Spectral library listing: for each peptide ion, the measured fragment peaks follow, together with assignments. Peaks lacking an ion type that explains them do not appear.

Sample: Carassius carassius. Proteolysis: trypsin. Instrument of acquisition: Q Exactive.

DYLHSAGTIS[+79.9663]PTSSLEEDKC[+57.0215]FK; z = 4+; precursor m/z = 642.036
223.155 | 20 internal LH-CO
225.097 | 38 internal HS
251.102 | 246 a2
251.150 | 40 internal LH
279.097 | 125 b2
294.181 | 34 y2
404.689 | 38 y6-H2O++
414.193 | 25 b8-H2O++
454.209 | 89 y3
529.238 | 28 b4
578.275 | 26 y9++
582.306 | 122 y4
616.276 | 52 b5
669.302 | 52 b6-H2O
687.311 | 52 b6
697.332 | 56 y5
744.333 | 137 b7
804.339 | 42 y13++
811.889 | 130 y14-H3PO4++
826.374 | 126 y6
827.369 | 302 b8-H2O
845.381 | 131 b8
940.455 | 55 b9-H2O
955.424 | 151 y7
1068.497 | 46 y8
1242.576 | 309 y10
1343.612 | 421 y11
1440.662 | 616 y12
1509.686 | 999 y13-H3PO4
2075.968 | 273 y19-H3PO4
Estimated confidence: 0.95

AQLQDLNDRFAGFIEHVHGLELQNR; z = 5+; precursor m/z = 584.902
183.077 | 84 b2-NH3
200.103 | 203 b2
237.135 | 28 internal HV
242.150 | 22 internal QL
289.162 | 40 y2
417.220 | 42 y3
483.758 | 37 y8++
530.302 | 108 y4
533.287 | 23 y9++
659.346 | 121 y5
722.879 | 38 y12++
789.068 | 57 y20+++
824.936 | 50 y14++
827.423 | 12 y21+++
829.458 | 313 y7
966.512 | 403 y8
1065.579 | 44 y9
2480.239 | 999 y21
2590.262 | 287 y22-H2O
Estimated confidence: 0.99